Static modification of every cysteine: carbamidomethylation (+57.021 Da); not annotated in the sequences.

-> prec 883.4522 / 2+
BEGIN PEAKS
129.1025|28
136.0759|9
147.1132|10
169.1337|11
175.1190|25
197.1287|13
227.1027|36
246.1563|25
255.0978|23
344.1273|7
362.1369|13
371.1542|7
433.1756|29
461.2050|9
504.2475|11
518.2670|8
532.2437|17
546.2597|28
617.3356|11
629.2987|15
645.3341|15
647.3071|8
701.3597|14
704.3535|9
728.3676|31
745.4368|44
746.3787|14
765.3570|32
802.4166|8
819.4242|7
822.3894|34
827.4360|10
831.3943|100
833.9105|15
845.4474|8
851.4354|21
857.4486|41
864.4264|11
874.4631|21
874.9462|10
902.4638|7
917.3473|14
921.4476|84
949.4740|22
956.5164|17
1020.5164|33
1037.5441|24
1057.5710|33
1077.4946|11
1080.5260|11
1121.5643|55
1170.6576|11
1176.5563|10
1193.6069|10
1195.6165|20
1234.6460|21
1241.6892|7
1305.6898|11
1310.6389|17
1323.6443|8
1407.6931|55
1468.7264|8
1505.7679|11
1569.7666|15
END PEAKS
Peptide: VPTM[Dioxidation]ALTVGVGTVM[Oxidation]DAR 90%
Formula: C73H128N20O26S2
Calculated monoisotopic mass: 1764.8750 Da
Precursor mass error: +8.4 ppm
Bond coverage: 12 of 16
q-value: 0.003
Observed mass: 1764.890 Da
Peak identities: 175.1190 y1+, 246.1563 y2+, 765.3570 y7+, 864.4264 y8+, 921.4476 y9+, 1020.5164 y10+, 1121.5643 y11+, 1234.6460 y12+, 1305.6898 y13+, 1468.7264 y14+, 1569.7666 y15+, 833.9105 y16++, 197.1287 b2+, 461.2050 b4+, 532.2437 b5+, 645.3341 b6+, 746.3787 b7+, 845.4474 b8+, 902.4638 b9+, 701.3597 y7-CH4SO+, 857.4486 y9-CH4SO+, 956.5164 y10-CH4SO+, 1057.5710 y11-CH4SO+, 1170.6576 y12-CH4SO+, 1241.6892 y13-CH4SO+, 1505.7679 y15-CH4SO+, 728.3676 b7-H2O+, 827.4360 b8-H2O+, 169.1337 a2+, 504.2475 a5+, 617.3356 a6+, 344.1273 internal PTM[Dioxidation]-H2O, 362.1369 internal PTM[Dioxidation], 433.1756 internal PTM[Dioxidation]A, 546.2597 internal PTM[Dioxidation]AL, 647.3071 internal PTM[Dioxidation]ALT

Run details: Species sampled: Homo sapiens. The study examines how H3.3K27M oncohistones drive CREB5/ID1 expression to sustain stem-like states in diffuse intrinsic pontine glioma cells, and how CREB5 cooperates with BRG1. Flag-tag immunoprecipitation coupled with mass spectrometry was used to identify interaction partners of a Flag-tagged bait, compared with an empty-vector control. Recorded for this sample: material: anti-Flag immunoprecipitate from whole-cell lysate; extract: Flag affinity pull-down, SDS-PAGE gel bands. Cleavage enzyme: trypsin. Fragmentation: HCD; instrument: Q Exactive HF.